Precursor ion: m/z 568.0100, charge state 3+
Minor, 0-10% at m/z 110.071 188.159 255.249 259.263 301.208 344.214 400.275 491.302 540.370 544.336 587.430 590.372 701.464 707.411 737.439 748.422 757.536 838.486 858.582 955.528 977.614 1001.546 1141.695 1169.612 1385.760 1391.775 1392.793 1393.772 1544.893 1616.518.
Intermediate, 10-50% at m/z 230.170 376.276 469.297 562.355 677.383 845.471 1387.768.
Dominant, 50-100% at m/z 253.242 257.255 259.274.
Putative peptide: (tmt)-NK(tmt)YTFVDK(tmt) - 0.90
Elemental formula: C71[13C]12H131N14[15N]3O20; Theoretical neutral mass: 1701.0070 Da; Mass error: +0.7 ppm; Share of listed intensity explained: 18%; Bond coverage: 7 of 7; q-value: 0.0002; Stretches of unproven order: none
Labelled peaks: 230.170 [cleaved tag] | 344.214 [b1] | 376.276 [y1] | 491.302 [y2] | 590.372 [y3] | 701.464 [b2] | 737.439 [y4] | 838.486 [y5] | 1001.546 [y6]

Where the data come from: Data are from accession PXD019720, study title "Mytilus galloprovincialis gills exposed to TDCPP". Sample species: Mytilus galloprovincialis. Sample details: run type: fraction series; material: gills; mixed conditions: control, solvent control (acetone) and TDCPP 10 µg/L at 7 and 28 days; extract: high pH reversed-phase peptide fraction; fraction: fraction 7. Proteolysis: trypsin. Measurements were performed with LTQ Orbitrap Elite as the instrument.